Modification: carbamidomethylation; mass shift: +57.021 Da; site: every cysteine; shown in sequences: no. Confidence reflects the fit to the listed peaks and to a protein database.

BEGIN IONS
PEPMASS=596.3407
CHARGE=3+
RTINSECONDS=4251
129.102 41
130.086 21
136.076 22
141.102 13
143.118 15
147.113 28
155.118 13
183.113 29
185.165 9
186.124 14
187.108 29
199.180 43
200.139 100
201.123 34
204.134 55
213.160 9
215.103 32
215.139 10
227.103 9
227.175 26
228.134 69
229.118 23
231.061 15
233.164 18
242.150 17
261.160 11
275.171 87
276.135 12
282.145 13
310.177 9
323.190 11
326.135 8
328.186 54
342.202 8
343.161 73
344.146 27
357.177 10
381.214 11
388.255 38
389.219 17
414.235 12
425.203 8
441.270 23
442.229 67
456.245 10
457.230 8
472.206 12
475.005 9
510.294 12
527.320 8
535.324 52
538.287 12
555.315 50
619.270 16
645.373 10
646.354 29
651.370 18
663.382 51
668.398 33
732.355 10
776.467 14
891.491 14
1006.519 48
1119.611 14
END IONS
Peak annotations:
| m/z | ion |
|---|---|
| 147.113 | y1 |
| 204.134 | y2 |
| 275.171 | y3 |
| 388.255 | y4 |
| 535.324 | y5 |
| 663.382 | y6 |
| 776.467 | y7 |
| 891.491 | y8 |
| 1006.519 | y9 |
| 1119.611 | y10 |
| 228.134 | b2 |
| 343.161 | b3 |
| 442.229 | b4 |
| 555.315 | b5 |
| 668.398 | b6 |
| 129.102 | y1-H2O |
| 130.086 | y1-NH3 |
| 186.124 | y2-H2O |
| 187.108 | y2-NH3 |
| 646.354 | y6-NH3 |
| 326.135 | b3-NH3 |
| 425.203 | b4-NH3 |
| 538.287 | b5-NH3 |
| 651.370 | b6-NH3 |
| 200.139 | a2 |
| 414.235 | a4 |
| 527.320 | a5 |
| 185.165 | internal-VL-CO |
| 199.180 | internal-LL-CO |
| 201.123 | internal-ID-CO |
| 213.160 | internal-VL |
| 215.103 | internal-DV |
| 227.175 | internal-LL |
| 229.118 | internal-ID |
| 231.061 | internal-DD |
| 233.164 | internal-FI-CO |
| 242.150 | internal-IQ |
| 261.160 | internal-FI |
| 276.135 | internal-QF |
| 328.186 | internal-IDV |
| 342.202 | internal-LID |
| 344.146 | internal-IDD |
| 357.177 | internal-DIQ |
| 389.219 | internal-IQF |
| 441.270 | internal-IDVL |
| 457.230 | internal-LIDD |
| 472.206 | internal-DDIQ |
Likeliest peptide: NIDVLLIDDIQFIAGK
Estimated probability: 99%
Mods: none
Chemical formula: C82H135N19O25
Intensity explained: 86%
Backbone bonds with an ion: 14 of 15
Neutral mass: 1786.000 Da
Order not shown by the fragments: N1-I2

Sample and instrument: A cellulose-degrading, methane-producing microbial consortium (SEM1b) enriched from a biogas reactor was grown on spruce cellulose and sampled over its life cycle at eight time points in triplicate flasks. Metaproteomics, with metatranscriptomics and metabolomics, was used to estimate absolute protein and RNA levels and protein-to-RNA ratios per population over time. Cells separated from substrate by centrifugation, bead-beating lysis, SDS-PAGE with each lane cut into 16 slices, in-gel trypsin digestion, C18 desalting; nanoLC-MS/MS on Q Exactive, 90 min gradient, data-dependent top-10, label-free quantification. Protease for the digest: trypsin. How were the spectra acquired? On Q Exactive, using HCD.